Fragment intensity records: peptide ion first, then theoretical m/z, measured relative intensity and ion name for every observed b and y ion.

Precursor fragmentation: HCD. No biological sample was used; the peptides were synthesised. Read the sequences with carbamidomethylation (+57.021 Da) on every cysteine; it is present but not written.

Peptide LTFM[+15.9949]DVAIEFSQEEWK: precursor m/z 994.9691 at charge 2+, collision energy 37
[147.113, 29] <y1>; [215.139, 19] <b2>; [333.192, 95] <y2>; [462.235, 21] <y3>; [591.277, 24] <y4>
[806.368, 67] <y6>; [953.436, 29] <y7>; [1082.479, 39] <y8>; [1195.563, 27] <y9>; [1266.600, 100] <y10>

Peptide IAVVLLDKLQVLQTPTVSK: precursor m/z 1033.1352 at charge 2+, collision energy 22
[383.265, 36] <b4>; [496.349, 43] <b5>; [531.314, 83] <y5>; [632.361, 47] <y6>; [724.460, 46] <b7>
[760.420, 53] <y7>; [767.982, 25] <b14^2>; [842.006, 31] <y15^2>; [873.504, 58] <y8>; [941.075, 38] <y17^2>
[965.639, 43] <b9>; [972.572, 56] <y9>; [1093.698, 28] <b10>; [1100.631, 55] <y10>; [1213.715, 52] <y11>
[1305.850, 31] <b12>; [1341.810, 71] <y12>; [1433.909, 79] <b13>; [1456.837, 57] <y13>; [1534.957, 100] <b14>
[1569.921, 44] <y14>

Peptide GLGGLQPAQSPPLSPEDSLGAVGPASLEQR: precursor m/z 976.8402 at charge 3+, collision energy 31
[171.113, 1] <b2>; [175.119, 10] <y1>; [285.156, 5] <b4>; [303.178, 11] <y2>; [398.240, 7] <b5>
[400.717, 7] <y7^2>; [429.227, 2] <y8^2>; [432.220, 3] <y3>; [526.298, 14] <b6>; [545.304, 3] <y4>
[632.336, 6] <y5>; [694.388, 2] <b8>; [703.373, 2] <y6>; [800.426, 47] <y7>; [813.410, 2] <y16^2>
[822.447, 10] <b9>; [857.448, 100] <y8>; [909.479, 14] <b10>; [956.516, 31] <y9>; [1010.521, 15] <y20^2>
[1027.553, 10] <y10>; [1084.575, 44] <y11>; [1216.668, 6] <b13>; [1284.691, 5] <y13>; [1303.700, 11] <b14>
[1529.796, 2] <b16>

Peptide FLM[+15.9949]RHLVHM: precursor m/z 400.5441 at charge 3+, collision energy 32
[150.058, 38] <y1>; [261.160, 4] <b2>; [287.117, 100] <y2>; [318.668, 2] <y5^2>; [351.181, 11] <b5^2>
[386.186, 12] <y3>; [396.719, 7] <y6^2>; [407.723, 12] <b6^2>; [457.257, 4] <b7^2>; [470.236, 17] <y7^2>
[499.270, 4] <y4>; [526.778, 13] <y8^2>; [564.296, 6] <b4>; [636.329, 6] <y5>; [701.355, 15] <b5>
[792.430, 4] <y6>; [814.439, 6] <b6>; [913.508, 11] <b7>

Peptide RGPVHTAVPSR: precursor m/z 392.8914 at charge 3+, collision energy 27
[156.095, 1] <b3^2>; [175.119, 12] <y1>; [180.106, 5] <y3^2>; [214.130, 3] <b2>; [229.640, 2] <y4^2>
[262.151, 2] <y2>; [274.159, 60] <b5^2>; [311.183, 6] <b3>; [315.682, 31] <y6^2>; [324.682, 44] <b6^2>
[359.204, 77] <y3>; [360.201, 40] <b7^2>; [384.212, 10] <y7^2>; [409.735, 9] <b8^2>; [410.251, 100] <b4>
[458.272, 34] <y4>; [482.272, 1] <y9^2>; [501.778, 4] <b10^2>; [510.783, 1] <y10^2>; [529.309, 52] <y5>
[547.310, 15] <b5>; [630.357, 53] <y6>; [648.358, 1] <b6>; [719.395, 2] <b7>; [767.416, 2] <y7>
[818.463, 1] <b8>; [866.484, 1] <y8>

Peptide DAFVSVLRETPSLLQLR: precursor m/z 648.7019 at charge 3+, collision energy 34
[175.119, 10] <y1>; [187.071, 13] <b2>; [288.203, 2] <y2>; [334.140, 23] <b3>; [413.761, 8] <y7^2>
[416.262, 3] <y3>; [433.208, 3] <b4>; [529.346, 6] <y4>; [606.857, 4] <y10^2>; [642.430, 3] <y5>
[663.399, 10] <y11^2>; [712.933, 12] <y12^2>; [729.462, 4] <y6>; [756.449, 100] <y13^2>; [805.983, 53] <y14^2>
[826.515, 17] <y7>; [879.517, 22] <y15^2>; [1017.536, 1] <b9>; [1056.605, 2] <y9>; [1118.584, 2] <b10>

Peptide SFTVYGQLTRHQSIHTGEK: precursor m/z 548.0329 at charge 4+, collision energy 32
[147.113, 29] <y1>; [235.108, 28] <b2>; [333.177, 10] <y3>; [336.155, 9] <b3>; [434.225, 21] <y4>
[435.224, 5] <b4>; [518.762, 4] <y9^2>; [531.281, 15] <y14^3>; [540.283, 5] <b14^3>; [571.283, 12] <y5>
[585.636, 40] <y15^3>; [585.969, 40] <b15^3>; [598.287, 7] <b5>; [618.659, 13] <y16^3>; [647.337, 24] <y11^2>
[652.341, 9] <y17^3>; [655.309, 6] <b6>; [701.364, 8] <y18^3>; [703.879, 28] <y12^2>; [767.908, 7] <y13^2>
[771.400, 7] <y7>; [796.419, 73] <y14^2>; [877.950, 100] <y15^2>; [878.450, 84] <b15^2>; [896.451, 6] <b8>
[899.458, 5] <y8>

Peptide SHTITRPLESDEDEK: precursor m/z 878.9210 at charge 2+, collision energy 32
[147.113, 25] <y1>; [225.098, 100] <b2>; [276.155, 65] <y2>; [326.146, 31] <b3>; [391.182, 27] <y3>
[439.230, 6] <b4>; [520.225, 30] <y4>; [619.312, 6] <b11^2>; [635.252, 5] <y5>; [696.379, 23] <b6>
[722.284, 15] <y6>; [741.347, 27] <b13^2>; [766.876, 16] <y13^2>; [805.868, 32] <b14^2>; [835.405, 5] <y14^2>
[851.326, 5] <y7>; [906.516, 5] <b8>; [1035.558, 26] <b9>; [1061.463, 19] <y9>; [1122.590, 5] <b10>
[1217.564, 7] <y10>; [1237.617, 39] <b11>; [1318.612, 12] <y11>; [1366.660, 19] <b12>; [1431.696, 11] <y12>
[1481.687, 62] <b13>; [1532.744, 27] <y13>; [1610.729, 17] <b14>

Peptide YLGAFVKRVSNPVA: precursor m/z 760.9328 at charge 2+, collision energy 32
[277.155, 40] <b2>; [286.176, 100] <y3>; [334.176, 53] <b3>; [405.213, 48] <b4>; [618.348, 29] <b11^2>
[716.409, 42] <b13^2>; [969.584, 24] <y9>; [1116.652, 30] <y10>; [1244.711, 69] <y12>

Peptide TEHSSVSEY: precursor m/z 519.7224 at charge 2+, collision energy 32
[182.081, 100] <y1>; [231.098, 3] <b2>; [364.664, 3] <b7^2>; [368.156, 20] <b3>; [455.188, 14] <b4>
[542.221, 16] <b5>; [641.289, 17] <b6>; [728.321, 16] <b7>; [857.364, 12] <b8>

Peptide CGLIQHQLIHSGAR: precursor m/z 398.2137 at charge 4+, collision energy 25
[175.119, 7] <y1>; [218.059, 18] <b2>; [264.138, 58] <y5^2>; [303.178, 23] <y3>; [320.680, 30] <y6^2>
[331.143, 30] <b3>; [340.190, 28] <y9^3>; [382.876, 20] <y10^3>; [390.210, 100] <y4>; [400.882, 5] <b10^3>
[419.205, 13] <b7^2>; [420.570, 73] <y11^3>; [429.892, 4] <b11^3>; [441.251, 24] <y8^2>; [444.228, 7] <b4>
[458.265, 34] <y12^3>; [475.747, 11] <b8^2>; [477.272, 90] <y13^3>; [509.781, 74] <y9^2>; [527.268, 61] <y5>
[573.810, 14] <y10^2>; [630.352, 13] <y11^2>; [640.353, 23] <y6>; [753.437, 5] <y7>; [950.488, 4] <b8>